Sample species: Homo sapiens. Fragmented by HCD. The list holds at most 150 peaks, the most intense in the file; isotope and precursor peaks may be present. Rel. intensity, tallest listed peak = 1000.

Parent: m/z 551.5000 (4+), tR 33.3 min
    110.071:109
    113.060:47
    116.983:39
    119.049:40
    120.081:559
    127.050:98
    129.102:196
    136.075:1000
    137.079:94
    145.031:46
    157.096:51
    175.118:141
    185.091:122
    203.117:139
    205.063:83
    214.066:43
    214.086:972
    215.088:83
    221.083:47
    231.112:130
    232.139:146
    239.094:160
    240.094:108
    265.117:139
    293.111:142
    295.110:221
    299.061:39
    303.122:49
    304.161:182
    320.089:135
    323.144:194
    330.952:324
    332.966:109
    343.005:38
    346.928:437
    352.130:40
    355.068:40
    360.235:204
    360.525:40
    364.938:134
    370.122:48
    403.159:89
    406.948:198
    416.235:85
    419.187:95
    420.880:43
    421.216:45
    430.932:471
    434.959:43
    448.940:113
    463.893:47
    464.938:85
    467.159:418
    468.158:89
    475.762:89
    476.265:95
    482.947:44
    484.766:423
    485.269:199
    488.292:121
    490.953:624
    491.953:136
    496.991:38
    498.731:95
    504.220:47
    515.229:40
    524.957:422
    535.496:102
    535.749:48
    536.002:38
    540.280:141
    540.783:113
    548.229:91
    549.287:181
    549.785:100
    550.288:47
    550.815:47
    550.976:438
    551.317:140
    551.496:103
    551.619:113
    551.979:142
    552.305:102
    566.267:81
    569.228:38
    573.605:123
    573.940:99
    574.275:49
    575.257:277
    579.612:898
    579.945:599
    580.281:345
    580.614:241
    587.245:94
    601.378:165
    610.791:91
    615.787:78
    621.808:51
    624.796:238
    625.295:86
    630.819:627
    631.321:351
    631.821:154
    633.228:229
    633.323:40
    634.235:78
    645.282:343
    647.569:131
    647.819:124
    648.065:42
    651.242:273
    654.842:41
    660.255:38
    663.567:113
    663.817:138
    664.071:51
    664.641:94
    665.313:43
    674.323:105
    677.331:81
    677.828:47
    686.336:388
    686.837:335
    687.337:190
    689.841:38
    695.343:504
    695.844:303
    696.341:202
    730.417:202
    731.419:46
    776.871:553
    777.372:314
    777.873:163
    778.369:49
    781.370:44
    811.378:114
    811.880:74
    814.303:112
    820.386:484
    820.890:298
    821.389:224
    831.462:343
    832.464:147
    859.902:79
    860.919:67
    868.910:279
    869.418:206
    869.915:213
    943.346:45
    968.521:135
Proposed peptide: FM(ox)GDPSYEYEHTELQKVN, probable
Mods: oxidation on M2
Monoisotopic mass: 2201.9576 Da
Error: +6.0 ppm
Matched intensity: 58%
Cleavages seen: 13 of 17
Taxon: Homo sapiens
Observed mass: 2201.971 Da
Residues the ladder does not order: F1-M2, Q15-N18
Marked peaks: 488.292 is y4; 601.378 is y5; 730.417 is y6; 831.462 is y7; 416.235 is y7^2; 968.521 is y8; 484.766 is y8^2; 549.287 is y9^2; 630.819 is y10^2; 420.880 is y10^3; 695.343 is y11^2; 463.893 is y11^3; 776.871 is y12^2; 820.386 is y13^2; 868.910 is y14^2; 579.612 is y14^3; 295.110 is b2; 352.130 is b3; 467.159 is b4; 651.242 is b6; 814.303 is b7; 943.346 is b8; 475.762 is y8-H2O^2; 540.280 is y9-H2O^2; 621.808 is y10-H2O^2; 686.336 is y11-H2O^2; 811.378 is y13-H2O^2; 859.902 is y14-H2O^2; 231.112 is b2-CH4SO; 587.245 is b6-CH4SO; 633.228 is b6-H2O; 535.496 is prec-CH4SO^4; 551.496 is prec^4; 157.096 is internal-PS-CO; 185.091 is internal-PS; 205.063 is internal-M(ox)G; 110.071 is immonium H; 120.081 is immonium F; 136.075 is immonium Y; 137.079 is immonium Y+i; 421.216 is y10^3+i; 468.158 is b4+i; 476.265 is y8-H2O^2+i; 485.269 is y8^2+i; 535.749 is prec-CH4SO^4+i; 536.002 is prec-CH4SO^4+2i; 540.783 is y9-H2O^2+i; 549.785 is y9^2+i; 550.288 is y9^2+2i; 579.945 is y14^3+i; 580.281 is y14^3+2i; 580.614 is y14^3+3i; 631.321 is y10^2+i; 631.821 is y10^2+2i; 634.235 is b6-H2O+i; 686.837 is y11-H2O^2+i; 687.337 is y11-H2O^2+2i; 695.844 is y11^2+i; 696.341 is y11^2+2i; 731.419 is y6+i; 777.372 is y12^2+i; 777.873 is y12^2+2i; 778.369 is y12^2+3i; 811.880 is y13-H2O^2+i; 820.890 is y13^2+i; 821.389 is y13^2+2i; 832.464 is y7+i; 869.418 is y14^2+i; 869.915 is y14^2+2i